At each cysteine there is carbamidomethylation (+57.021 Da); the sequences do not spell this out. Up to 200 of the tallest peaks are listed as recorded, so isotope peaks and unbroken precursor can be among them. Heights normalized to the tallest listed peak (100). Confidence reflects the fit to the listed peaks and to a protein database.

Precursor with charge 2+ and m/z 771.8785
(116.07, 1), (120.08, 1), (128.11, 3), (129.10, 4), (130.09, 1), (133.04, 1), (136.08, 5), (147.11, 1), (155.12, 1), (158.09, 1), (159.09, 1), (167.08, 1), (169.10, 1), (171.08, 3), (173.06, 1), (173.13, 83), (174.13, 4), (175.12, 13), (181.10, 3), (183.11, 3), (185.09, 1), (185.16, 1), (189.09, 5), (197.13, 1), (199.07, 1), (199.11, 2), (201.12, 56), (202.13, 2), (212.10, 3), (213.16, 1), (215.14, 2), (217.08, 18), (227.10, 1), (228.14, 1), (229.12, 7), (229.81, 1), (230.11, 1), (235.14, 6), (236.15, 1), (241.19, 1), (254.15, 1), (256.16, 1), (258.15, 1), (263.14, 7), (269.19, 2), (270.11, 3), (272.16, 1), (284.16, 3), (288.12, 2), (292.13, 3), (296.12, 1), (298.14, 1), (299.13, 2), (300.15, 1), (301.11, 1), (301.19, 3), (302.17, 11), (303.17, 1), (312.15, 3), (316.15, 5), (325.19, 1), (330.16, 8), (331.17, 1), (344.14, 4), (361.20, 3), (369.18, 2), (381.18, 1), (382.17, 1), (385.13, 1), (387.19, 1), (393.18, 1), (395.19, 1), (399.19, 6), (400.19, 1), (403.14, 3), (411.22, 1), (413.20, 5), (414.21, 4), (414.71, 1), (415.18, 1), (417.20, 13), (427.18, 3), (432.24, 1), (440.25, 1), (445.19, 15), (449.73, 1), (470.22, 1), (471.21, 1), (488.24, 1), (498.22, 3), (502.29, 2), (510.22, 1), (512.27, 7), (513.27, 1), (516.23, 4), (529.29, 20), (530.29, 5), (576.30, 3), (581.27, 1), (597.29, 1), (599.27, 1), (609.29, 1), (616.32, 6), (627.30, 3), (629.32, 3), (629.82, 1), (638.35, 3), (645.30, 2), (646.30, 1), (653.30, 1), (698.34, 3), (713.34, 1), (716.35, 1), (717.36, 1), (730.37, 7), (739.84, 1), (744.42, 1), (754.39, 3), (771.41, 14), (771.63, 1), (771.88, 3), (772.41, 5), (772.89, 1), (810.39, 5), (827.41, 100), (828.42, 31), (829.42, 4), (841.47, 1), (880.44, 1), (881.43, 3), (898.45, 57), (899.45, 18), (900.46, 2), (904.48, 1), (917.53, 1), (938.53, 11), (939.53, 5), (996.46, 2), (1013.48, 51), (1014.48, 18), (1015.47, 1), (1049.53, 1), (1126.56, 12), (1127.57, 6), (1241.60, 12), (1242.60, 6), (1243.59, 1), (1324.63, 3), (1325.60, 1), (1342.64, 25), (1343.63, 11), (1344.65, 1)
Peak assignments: 175.12 -> y1, 361.20 -> y2, 432.24 -> y3, 529.29 -> y4, 616.32 -> y5, 730.37 -> y6, 827.41 -> y7, 414.21 -> y7²⁺, 898.45 -> y8, 449.73 -> y8²⁺, 1013.48 -> y9, 1126.56 -> y10, 1241.60 -> y11, 1342.64 -> y12, 201.12 -> b2, 302.17 -> b3, 417.20 -> b4, 716.35 -> b7, 158.09 -> y1-NH3, 713.34 -> y6-NH3, 810.39 -> y7-NH3, 880.44 -> y8-H2O, 881.43 -> y8-NH3, 1324.63 -> y12-H2O, 1325.60 -> y12-NH3, 183.11 -> b2-H2O, 284.16 -> b3-H2O, 399.19 -> b4-H2O, 512.27 -> b5-H2O, 627.30 -> b6-H2O, 698.34 -> b7-H2O, 996.46 -> b10-H2O, 173.13 -> a2, 771.88 -> p²⁺, 167.08 -> internal SP-H2O, 169.10 -> internal AP, 185.09 -> internal SP, 189.09 -> internal TD-CO, 199.07 -> internal TD-H2O, 212.10 -> internal PN, 217.08 -> internal TD, 229.12 -> internal DL, 298.14 -> internal VTD-H2O, 299.13 -> internal PNS, 300.15 -> internal LDA, 312.15 -> internal TDL-H2O, 316.15 -> internal VTD, 330.16 -> internal TDL, 344.14 -> internal DLD, 415.18 -> internal DLDA, 445.19 -> internal TDLD, 653.30 -> internal PNSPAW, 159.09 -> immonium W, 174.13 -> a2 M+1, 202.13 -> b2 M+1, 303.17 -> b3 M+1, 331.17 -> internal TDL M+1, 400.19 -> b4-H2O M+1, 414.71 -> y7²⁺ M+1, 513.27 -> b5-H2O M+1, 530.29 -> y4 M+1, 717.36 -> b7 M+1, 828.42 -> y7 M+1, 829.42 -> y7 M+2, 899.45 -> y8 M+1, 900.46 -> y8 M+2, 1014.48 -> y9 M+1, 1015.47 -> y9 M+2, 1127.57 -> y10 M+1, 1242.60 -> y11 M+1, 1243.59 -> y11 M+2, 1343.63 -> y12 M+1
Candidate: TVTDLDAPNSPAWR
How sure: 0.99
Also possible: none close
Mods: none
Elemental formula: C67H103N19O23
Mass error: -3.2 ppm
Intensity explained: 81%
Bond coverage: 12 of 13
Protein: Cadherin-3 (CDH3, P22223)

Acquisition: The sample was taken from Homo sapiens. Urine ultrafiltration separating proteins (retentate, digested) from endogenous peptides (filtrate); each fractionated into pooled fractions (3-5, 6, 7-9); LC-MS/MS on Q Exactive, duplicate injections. Experimental condition: material: urine; clinical group: healthy; extract: protein fraction (ultrafiltration retentate, digested); fraction: fraction 3-5; method: LC-MS/MS, Q Exactive. The experiment used HCD for fragmentation.